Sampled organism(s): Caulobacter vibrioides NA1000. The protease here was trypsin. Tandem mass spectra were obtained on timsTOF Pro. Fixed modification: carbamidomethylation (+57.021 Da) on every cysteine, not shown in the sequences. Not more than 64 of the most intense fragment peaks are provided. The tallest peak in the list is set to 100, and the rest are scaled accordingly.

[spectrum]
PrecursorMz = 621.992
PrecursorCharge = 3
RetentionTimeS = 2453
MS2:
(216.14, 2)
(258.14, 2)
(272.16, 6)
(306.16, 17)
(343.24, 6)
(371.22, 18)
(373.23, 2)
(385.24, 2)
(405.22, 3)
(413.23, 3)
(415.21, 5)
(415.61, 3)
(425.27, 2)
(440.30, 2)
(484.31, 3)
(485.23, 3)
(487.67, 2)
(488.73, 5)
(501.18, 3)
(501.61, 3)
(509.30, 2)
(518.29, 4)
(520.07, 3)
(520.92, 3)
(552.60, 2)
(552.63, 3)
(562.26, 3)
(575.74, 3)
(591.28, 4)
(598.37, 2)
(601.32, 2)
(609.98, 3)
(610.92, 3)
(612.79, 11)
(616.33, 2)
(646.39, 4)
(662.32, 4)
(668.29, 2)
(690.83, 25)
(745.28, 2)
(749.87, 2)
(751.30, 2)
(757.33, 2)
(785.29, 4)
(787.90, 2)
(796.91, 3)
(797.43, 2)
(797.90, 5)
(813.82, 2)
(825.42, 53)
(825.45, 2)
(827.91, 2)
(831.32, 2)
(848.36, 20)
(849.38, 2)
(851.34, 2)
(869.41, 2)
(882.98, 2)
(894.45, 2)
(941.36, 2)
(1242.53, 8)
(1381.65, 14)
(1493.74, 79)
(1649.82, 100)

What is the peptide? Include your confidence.
TIGVLGVTFKPNTDDMR
Estimated confidence: near certain, 99%

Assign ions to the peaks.
y2 at 306.16, y6 at 751.30, y7 at 848.36, y8^2 at 488.73, y9^2 at 562.26, y10^2 at 612.79, y11^2 at 662.32, y12^2 at 690.83, y13 at 1493.74, y14^2 at 796.91, y15 at 1649.82, y15^2 at 825.42, b3 at 272.16, b4 at 371.22, b5 at 484.31, y7-NH3 at 831.32, y14-H2O^2 at 787.90, internal-GVT at 258.14, internal-GVTF at 405.22

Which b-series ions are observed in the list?
b3, b4 and b5.

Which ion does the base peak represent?
Ion y15 is the peak at m/z 1649.82: the last 15 residues (GVLGVTFKPNTDDMR), charge 1+.

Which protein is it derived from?
UDP-glucose 6-dehydrogenase (CCNA_02465, A0A0H3C9U8), residues 316 to 332 (shared; other genes: 1).